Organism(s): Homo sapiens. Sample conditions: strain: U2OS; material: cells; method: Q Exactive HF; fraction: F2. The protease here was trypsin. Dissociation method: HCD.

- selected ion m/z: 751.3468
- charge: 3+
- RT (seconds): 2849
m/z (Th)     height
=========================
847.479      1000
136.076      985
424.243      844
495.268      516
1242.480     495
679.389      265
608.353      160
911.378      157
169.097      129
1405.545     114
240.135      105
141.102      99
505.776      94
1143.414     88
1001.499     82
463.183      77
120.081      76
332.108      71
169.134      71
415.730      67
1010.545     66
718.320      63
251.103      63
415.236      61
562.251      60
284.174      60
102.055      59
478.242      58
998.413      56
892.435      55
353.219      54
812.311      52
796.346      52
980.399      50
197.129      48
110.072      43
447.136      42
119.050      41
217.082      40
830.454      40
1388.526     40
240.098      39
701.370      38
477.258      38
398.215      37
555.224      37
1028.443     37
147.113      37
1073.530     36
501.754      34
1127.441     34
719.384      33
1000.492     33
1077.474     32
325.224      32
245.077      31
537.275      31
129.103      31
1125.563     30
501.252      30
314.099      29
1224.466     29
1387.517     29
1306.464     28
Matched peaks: 147.113 (y1), 284.174 (y2), 398.215 (y3), 495.268 (y4), 608.353 (y5), 679.389 (y6), 847.479 (y8), 424.243 (y8(2+)), 1010.545 (y9), 505.776 (y9(2+)), 1125.563 (y10), 1028.443 (y18(2+)), 718.320 (y19(3+)), 197.129 (b2), 562.251 (b5), 796.346 (b7), 911.378 (b8), 998.413 (b9), 1242.480 (b11), 1405.545 (b12), 129.103 (y1-18), 477.258 (y4-18), 478.242 (y4-17), 830.454 (y8-17), 415.730 (y8-17(2+)), 980.399 (b9-18), 1224.466 (b11-18), 169.134 (a2), 141.102 (internal-PA-28), 169.097 (internal-PA), 217.082 (internal-SE), 240.135 (internal-PAA), 245.077 (internal-ED), 251.103 (internal-SY), 314.099 (internal-DSE-18), 332.108 (internal-DSE), 353.219 (internal-PAAL), 447.136 (internal-DSED), 463.183 (internal-PSYD), 102.055 (immonium E), 110.072 (immonium H), 120.081 (immonium F), 136.076 (immonium Y)
ID: VPSYDSFDSEDYPAALPNHK, firm
Calculated mass: 2251.0069 Da
Precursor mass error: +5.2 ppm
Share of listed intensity explained: 88%
Protein match: Protein C-ets-1 (ETS1, P14921)
Residues: 280-299
Taxon: Homo sapiens